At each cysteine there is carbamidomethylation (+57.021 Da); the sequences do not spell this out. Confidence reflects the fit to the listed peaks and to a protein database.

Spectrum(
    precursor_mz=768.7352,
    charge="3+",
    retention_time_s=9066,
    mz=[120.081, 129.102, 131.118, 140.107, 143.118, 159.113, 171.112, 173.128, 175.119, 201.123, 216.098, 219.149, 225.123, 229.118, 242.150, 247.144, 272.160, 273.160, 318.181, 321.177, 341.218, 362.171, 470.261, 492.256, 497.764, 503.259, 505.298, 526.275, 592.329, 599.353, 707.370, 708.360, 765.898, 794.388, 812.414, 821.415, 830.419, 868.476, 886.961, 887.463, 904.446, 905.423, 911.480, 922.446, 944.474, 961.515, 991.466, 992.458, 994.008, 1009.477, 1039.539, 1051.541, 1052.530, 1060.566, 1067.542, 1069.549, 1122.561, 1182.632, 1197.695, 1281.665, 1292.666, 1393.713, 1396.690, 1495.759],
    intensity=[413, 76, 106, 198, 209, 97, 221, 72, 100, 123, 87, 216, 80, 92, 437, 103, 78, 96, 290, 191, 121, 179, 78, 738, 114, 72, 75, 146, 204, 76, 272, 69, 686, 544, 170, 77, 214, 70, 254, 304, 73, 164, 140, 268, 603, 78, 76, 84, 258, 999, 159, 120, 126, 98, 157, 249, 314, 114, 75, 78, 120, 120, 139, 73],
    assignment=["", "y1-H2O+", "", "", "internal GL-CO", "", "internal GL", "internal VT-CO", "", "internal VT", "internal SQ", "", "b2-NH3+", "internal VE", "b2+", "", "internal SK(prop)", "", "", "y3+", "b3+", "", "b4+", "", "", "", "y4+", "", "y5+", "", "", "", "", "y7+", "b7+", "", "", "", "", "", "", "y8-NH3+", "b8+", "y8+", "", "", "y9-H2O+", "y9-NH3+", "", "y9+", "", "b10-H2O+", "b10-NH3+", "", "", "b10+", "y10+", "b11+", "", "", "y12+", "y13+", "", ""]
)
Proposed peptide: LQVELDNVTGLLSQSDSK(prop)SSK
ID confidence: high, 90%
Mods: propionylation on K18
Chemical formula: C97H166N26O38
Monoisotopic mass: 2303.1856 Da
Error: -0.8 ppm
Matched intensity: 46%
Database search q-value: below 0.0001
Source protein: Myosin-9 (MYH9, P35579)
Organism: Homo sapiens

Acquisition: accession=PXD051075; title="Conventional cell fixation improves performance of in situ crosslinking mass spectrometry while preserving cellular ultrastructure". The study covers Escherichia coli and Homo sapiens. Experimental condition: strain: A549; material: cells; treatment: 4% formaldehyde fixation; dose: 1 mM labeling reagent; time: 30 min labeling; medium: Ham's F-12K with 10% FBS. Proteolysis was carried out with trypsin. Peptides were fragmented with HCD and the spectra were recorded on Orbitrap Eclipse.